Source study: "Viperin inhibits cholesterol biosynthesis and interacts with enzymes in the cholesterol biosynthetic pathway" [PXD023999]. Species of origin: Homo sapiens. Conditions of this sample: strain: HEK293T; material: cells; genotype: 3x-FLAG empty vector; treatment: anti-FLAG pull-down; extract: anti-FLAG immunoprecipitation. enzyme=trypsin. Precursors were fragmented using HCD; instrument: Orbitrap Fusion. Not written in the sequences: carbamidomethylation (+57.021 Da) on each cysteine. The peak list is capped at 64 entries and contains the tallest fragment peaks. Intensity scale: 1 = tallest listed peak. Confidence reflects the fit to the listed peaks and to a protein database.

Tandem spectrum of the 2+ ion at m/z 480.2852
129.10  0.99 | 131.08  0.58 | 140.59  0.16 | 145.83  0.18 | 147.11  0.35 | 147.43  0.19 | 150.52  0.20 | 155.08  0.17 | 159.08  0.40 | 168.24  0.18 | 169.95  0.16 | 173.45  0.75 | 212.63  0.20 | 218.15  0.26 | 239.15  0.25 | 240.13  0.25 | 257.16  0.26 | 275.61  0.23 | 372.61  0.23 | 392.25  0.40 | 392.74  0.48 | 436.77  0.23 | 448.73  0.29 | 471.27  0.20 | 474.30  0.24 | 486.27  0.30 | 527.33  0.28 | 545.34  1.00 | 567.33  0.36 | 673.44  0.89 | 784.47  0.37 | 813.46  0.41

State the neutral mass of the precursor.
958.556 Da; that is (m/z − 1.00728) times 2.

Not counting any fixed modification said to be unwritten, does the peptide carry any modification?
No modification to report.

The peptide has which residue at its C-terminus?
K, that is, lysine.

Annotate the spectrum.
147.11 y1 +K
218.15 y2 +A
474.30 y4 +QK
545.34 y5 +A
673.44 y6 +K
436.77 y8^2 +AQ
159.08 b2 +SA
486.27 b5 +QKA
813.46 b8 +QKA
129.10 y1-H2O
784.47 y7-NH3
392.74 y7-NH3^2
131.08 a2
257.16 QK internal

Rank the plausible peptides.
SAQKAQKAK [99%]

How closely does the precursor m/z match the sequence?
That is an error of -0.1 ppm, since the calculated m/z is 480.2853.

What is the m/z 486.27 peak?
The m/z 486.27 peak is b5, meaning the first 5 residues (SAQKA), charge 1+.

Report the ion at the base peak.
m/z 545.34 is y5: the last 5 residues (AQKAK), charge 1+.